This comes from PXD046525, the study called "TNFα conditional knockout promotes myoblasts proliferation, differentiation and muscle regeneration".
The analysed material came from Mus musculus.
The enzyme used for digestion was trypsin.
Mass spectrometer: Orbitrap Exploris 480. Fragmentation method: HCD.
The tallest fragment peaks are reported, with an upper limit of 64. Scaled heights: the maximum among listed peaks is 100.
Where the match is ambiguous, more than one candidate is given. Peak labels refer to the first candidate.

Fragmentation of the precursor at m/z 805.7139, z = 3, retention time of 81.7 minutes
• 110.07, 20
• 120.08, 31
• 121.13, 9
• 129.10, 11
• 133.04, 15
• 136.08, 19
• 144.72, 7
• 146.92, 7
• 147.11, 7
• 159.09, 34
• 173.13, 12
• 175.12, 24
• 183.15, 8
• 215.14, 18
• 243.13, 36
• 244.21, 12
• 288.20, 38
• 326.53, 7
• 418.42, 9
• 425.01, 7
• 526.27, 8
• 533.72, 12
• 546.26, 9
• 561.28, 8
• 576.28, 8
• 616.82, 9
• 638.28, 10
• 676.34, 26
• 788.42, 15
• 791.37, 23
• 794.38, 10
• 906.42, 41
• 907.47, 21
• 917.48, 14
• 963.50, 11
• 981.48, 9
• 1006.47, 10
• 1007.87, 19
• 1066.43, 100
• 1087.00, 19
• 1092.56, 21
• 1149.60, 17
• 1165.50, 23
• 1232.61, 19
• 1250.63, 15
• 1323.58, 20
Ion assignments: 175.12 -> y1; 288.20 -> y2; 676.34 -> y5; 791.37 -> y6; 1066.43 -> y8; 533.72 -> y8 2+; 1165.50 -> y9; 1323.58 -> y11; 1087.00 -> y18 2+; 243.13 -> b2; 1092.56 -> b9; 1149.60 -> b10; 1250.63 -> b11; 1232.61 -> b11-H2O; 616.82 -> b11-H2O 2+; 215.14 -> a2; 110.07 -> Imm-H; 133.04 -> Imm-C(cam); 159.09 -> Imm-W
Sequence: LEVWHAGLWGTVC(cam)DDSWDIR
Certainty: very likely
Chemical formula: C109H155N29O32S; Precursor error: +3.5 ppm; Explained intensity: 59%; Bonds covered: 9 of 19; Protein: Soluble scavenger receptor cysteine-rich domain-containing protein SSC5D (Ssc5d, Q8BV57); Location: 771-790; Neutral mass: 2414.120 Da; Order not shown by the fragments: L1-E2, V3-W9, C13-D14, S16-D18